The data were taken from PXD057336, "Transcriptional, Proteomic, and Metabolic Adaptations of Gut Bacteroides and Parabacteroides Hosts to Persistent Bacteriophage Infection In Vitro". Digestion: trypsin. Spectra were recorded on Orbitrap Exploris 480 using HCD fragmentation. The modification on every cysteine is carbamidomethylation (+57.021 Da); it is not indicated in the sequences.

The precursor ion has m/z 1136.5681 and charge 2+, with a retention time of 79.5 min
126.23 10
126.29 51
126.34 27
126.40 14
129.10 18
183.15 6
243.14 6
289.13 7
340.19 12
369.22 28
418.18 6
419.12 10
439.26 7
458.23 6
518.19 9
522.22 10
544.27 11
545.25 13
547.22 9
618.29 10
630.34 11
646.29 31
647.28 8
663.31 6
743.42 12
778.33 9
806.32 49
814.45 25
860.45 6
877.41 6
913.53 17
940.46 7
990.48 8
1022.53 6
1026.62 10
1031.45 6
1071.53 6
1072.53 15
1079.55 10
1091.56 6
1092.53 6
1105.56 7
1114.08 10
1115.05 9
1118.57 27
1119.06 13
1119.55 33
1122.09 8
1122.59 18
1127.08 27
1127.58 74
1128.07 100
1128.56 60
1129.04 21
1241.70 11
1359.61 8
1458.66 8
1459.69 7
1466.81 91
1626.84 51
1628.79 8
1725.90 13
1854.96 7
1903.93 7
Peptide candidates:
1. KCEEVCPQNTIVALNFPPR (secure)
Modifications: only the fixed ones; Molecular formula: C98H158N28O30S2; Calculated mass: 2271.1140 Da; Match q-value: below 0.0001; Source protein: Ion-translocating oxidoreductase complex subunit B (rnfB, A0A6N2SIC3); Protein positions: 255-273; Order taken from the database: P7-Q8, N9-T10, N15-F16, P17-R19
Peaks accounted for:
- 289.13: b2
- 369.22: y3
- 418.18: b3
- 419.12: internal CEE
- 518.19: internal CEEV
- 547.22: b4
- 618.29: a5
- 630.34: y5
- 646.29: b5
- 743.42: y6
- 806.32: b6
- 814.45: y7
- 913.53: y8
- 1026.62: y9
- 1072.53: y18(2+)
- 1241.70: y11
- 1359.61: b11
- 1458.66: b12
- 1466.81: y13
- 1626.84: y14
- 1725.90: y15
- 1854.96: y16
- 1903.93: b16